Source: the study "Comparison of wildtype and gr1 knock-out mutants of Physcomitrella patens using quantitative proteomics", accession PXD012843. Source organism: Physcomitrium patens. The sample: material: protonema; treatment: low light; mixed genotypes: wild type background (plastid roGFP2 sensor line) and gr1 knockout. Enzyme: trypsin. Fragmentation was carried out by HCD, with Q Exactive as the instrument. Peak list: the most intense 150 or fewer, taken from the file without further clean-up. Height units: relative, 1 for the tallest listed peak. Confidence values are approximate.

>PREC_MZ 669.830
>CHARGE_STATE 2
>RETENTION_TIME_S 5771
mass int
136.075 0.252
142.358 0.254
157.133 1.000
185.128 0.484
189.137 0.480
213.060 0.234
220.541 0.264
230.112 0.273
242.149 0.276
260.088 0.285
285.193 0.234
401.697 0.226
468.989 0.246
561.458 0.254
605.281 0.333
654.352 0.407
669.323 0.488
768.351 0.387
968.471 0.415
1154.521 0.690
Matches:
* ALGESLYDANTGK: 90%
Molecular formula: C57H91N15O22
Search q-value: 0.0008
Protein match: monogalactosyldiacylglycerol synthase (LOC112296119, A0A2K1IYN7)
Position in protein: 387-399
Taxon: Physcomitrium patens
Precursor neutral mass: 1337.645 Da
Residues whose order the peaks leave open: A1-L2, S5-L6, D8-K13
Ions assigned: 136.075 -> immonium Y; 157.133 -> a2; 185.128 -> b2; 242.149 -> b3; 605.281 -> y6; 768.351 -> y7; 968.471 -> y9; 1154.521 -> y11